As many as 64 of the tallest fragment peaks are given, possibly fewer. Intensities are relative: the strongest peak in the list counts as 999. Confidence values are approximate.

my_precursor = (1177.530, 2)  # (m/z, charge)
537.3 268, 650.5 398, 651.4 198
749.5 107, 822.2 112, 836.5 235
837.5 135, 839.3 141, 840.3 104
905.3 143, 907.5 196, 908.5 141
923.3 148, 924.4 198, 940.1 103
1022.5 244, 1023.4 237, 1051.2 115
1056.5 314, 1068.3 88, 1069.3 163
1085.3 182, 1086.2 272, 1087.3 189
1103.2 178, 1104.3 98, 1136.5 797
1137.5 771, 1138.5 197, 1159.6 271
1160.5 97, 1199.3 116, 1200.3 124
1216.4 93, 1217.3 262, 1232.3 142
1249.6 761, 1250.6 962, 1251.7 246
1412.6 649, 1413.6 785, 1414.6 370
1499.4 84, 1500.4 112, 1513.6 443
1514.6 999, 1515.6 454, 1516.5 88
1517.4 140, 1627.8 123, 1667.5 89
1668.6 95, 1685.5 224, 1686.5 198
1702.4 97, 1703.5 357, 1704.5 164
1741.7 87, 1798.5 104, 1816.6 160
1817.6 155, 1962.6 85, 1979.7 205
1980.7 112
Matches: {"C(+47.98)EDMSNLTYLNDASVLYNLK": "80%", "other": "20%"}
Observed mass: 2353.045 Da
Assigned peaks: 537.3 -> y4, 650.5 -> y5, 651.4 -> y5 iso1, 749.5 -> y6, 836.5 -> y7, 837.5 -> y7 iso1, 907.5 -> y8, 908.5 -> y8 iso1, 1022.5 -> y9, 1136.5 -> y10, 1200.3 -> b10-H2O, 1249.6 -> y11, 1412.6 -> y12, 1500.4 -> b13-H2O, 1513.6 -> y13, 1962.6 -> b17-H2O

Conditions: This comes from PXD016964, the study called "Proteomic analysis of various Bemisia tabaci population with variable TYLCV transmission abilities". Origin (species): Bemisia tabaci. Recorded for this sample: material: whole adult insects; medium: cotton seedlings. Digestion of the proteins employed trypsin. Instrument: LTQ Orbitrap Velos. Low-resolution MS/MS; allow 0.5 m/z on fragment masses.